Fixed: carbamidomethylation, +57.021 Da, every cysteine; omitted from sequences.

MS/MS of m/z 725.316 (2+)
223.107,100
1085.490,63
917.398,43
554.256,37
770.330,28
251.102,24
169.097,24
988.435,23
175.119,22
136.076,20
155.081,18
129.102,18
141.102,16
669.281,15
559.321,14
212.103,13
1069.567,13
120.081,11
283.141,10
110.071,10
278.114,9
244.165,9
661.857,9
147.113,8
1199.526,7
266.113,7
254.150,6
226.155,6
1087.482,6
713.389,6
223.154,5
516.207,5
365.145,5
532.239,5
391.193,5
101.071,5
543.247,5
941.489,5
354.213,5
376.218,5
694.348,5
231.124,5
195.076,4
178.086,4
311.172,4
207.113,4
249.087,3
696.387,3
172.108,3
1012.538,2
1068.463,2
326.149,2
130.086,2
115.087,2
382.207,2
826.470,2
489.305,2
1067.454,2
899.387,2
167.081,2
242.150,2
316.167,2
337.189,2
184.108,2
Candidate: SYNPAFTDYSER (99%)
Matched intensity: 70%
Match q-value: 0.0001
Protein match: Ribosome biogenesis protein NOP53 (NCU05233, Q7S8H5)
Residues: 216-227
Precursor neutral mass: 1448.617 Da
Residues whose order the peaks leave open: S1-Y2, S10-E11
Peaks accounted for: 120.081 [imm(F)]; 136.076 [imm(Y)]; 141.102 [internal PA-CO]; 169.097 [internal PA]; 175.119 [y1]; 184.108 [internal NP-CO]; 212.103 [internal NP]; 223.107 [a2]; 251.102 [b2]; 278.114 [internal YN]; 283.141 [internal NPA]; 316.167 [internal PAF]; 365.145 [b3]; 391.193 [y3]; 516.207 [b5-NH3]; 532.239 [internal PAFTD]; 543.247 [y9²⁺]; 554.256 [y4]; 669.281 [y5]; 770.330 [y6]; 899.387 [y7-H2O]; 917.398 [y7]; 988.435 [y8]; 1068.463 [y9-NH3]; 1085.490 [y9]; 1199.526 [y10]

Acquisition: Taxon: Neurospora crassa. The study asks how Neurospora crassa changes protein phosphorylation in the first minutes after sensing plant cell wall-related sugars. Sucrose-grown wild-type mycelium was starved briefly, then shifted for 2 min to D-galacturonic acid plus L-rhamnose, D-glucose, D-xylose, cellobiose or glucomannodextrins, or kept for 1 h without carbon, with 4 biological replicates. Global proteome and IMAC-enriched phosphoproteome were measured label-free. Sample conditions: strain: FGSC 2489; genotype: wild type; medium: Vogel's salts, pre-grown on 2% sucrose; treatment: glucomannodextrins; dose: 2 mM; time: 2 minute. Enzyme: trypsin. Instrument | Q Exactive.